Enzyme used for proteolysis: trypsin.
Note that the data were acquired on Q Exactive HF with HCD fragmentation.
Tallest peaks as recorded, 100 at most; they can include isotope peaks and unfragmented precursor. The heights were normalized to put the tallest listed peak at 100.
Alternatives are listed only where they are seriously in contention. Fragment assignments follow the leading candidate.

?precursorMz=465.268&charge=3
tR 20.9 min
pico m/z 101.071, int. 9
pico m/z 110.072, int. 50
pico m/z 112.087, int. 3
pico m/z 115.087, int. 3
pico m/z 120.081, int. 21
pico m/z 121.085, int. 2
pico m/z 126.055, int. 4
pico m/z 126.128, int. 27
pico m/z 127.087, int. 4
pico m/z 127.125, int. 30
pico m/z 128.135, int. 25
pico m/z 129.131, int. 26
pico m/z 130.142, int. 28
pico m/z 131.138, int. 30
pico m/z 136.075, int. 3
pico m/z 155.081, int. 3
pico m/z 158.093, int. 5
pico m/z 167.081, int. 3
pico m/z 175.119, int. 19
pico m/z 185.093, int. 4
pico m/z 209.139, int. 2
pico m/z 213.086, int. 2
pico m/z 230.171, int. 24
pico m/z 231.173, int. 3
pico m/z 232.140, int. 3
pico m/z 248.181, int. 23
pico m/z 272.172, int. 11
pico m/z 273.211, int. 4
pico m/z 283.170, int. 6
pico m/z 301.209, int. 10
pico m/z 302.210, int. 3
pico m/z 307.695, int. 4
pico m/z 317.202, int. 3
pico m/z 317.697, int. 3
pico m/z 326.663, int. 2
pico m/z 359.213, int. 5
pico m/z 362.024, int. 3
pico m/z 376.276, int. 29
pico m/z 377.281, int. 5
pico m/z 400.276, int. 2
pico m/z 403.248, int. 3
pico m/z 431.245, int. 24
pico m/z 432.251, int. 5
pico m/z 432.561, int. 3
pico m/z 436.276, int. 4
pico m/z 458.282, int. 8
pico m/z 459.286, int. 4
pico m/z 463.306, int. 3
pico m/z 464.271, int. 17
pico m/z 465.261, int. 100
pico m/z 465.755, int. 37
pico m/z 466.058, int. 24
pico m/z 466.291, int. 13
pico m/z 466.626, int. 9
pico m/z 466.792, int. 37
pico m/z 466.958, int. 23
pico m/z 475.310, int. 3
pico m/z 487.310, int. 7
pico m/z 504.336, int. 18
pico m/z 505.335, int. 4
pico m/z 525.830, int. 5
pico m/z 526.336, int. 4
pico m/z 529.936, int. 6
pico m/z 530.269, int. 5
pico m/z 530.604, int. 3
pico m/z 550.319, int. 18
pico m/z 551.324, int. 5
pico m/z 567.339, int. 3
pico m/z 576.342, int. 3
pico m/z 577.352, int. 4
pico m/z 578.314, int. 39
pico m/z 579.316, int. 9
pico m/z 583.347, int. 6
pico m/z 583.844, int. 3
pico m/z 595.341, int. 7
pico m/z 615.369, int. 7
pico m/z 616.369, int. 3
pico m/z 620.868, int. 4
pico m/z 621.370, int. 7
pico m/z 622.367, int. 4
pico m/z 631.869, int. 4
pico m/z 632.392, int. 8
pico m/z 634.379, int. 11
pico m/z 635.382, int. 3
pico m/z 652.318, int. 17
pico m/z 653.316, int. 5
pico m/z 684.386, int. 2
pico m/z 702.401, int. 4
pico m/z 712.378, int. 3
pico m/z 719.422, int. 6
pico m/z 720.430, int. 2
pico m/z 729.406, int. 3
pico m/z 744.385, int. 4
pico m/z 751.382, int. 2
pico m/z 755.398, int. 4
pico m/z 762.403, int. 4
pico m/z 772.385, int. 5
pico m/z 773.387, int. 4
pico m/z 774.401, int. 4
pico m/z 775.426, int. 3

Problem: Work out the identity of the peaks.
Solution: b3 (578.314), reporter (131.138), reporter (127.125), y1 (376.276), reporter (130.142), reporter (126.128), reporter (129.131), reporter (128.135), b2 (431.245), intact tag (230.171), F immonium (120.081), a3 (550.319), y2 (504.336), b3 isotope (579.316), Q immonium (101.071), y3 (632.392), y2-NH3 (487.310), y3-NH3 (615.369), y4 (719.422), b2 isotope (432.251), a3 isotope (551.324), y1 isotope (377.281), b5 (762.403), y2 isotope (505.335), b5-H2O (744.385), y4-NH3 (702.401), a2 (403.248), y3-NH3 isotope (616.369), b1 (317.202), intact tag isotope (231.173), F immonium isotope (121.085), y4 isotope (720.430)

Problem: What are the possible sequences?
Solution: {"[TMT6plex]-SNFPSQQK[TMT6plex]": 0.99}

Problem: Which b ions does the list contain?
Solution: b1, b2, b3 and b5.

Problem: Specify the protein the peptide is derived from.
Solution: Trifunctional purine biosynthetic protein adenosine-3 (Gart, A6JLG8), residues 799 to 806.

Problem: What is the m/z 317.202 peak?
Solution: m/z 317.202 represents b1, namely the first residue (S), charge 1+.

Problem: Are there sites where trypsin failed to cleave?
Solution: No site was missed.